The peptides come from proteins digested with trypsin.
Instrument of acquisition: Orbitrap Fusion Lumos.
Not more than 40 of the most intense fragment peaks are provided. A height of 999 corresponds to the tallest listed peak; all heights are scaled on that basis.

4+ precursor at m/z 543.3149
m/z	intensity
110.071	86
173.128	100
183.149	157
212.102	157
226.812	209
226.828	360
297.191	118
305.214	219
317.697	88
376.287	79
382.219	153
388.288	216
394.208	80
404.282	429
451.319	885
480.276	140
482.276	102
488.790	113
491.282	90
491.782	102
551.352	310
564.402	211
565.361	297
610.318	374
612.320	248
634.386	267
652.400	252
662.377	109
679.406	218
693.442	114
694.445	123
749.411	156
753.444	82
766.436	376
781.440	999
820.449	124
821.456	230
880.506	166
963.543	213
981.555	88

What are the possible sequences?
[TMTpro]-VFTEVTVGGPLSNNK[TMTpro] 99%

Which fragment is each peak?
| m/z | ion |
|---|---|
| 781.440 | b4 |
| 451.319 | y1 |
| 404.282 | b1 |
| 766.436 | y4 |
| 551.352 | b2 |
| 565.361 | y2 |
| 634.386 | b3-H2O |
| 652.400 | b3 |
| 305.214 | cleaved tag |
| 679.406 | y3 |
| 963.543 | b6-H2O |
| 880.506 | b5 |
| 212.102 | internal GGP |
| 749.411 | y4-NH3 |
| 480.276 | y6-NH3(2+) |
| 488.790 | y6(2+) |
| 662.377 | y3-NH3 |
| 981.555 | b6 |
| 753.444 | a4 |
| 376.287 | a1 |

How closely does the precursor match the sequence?
Error in ppm: +0.7 (calculated m/z 543.3145).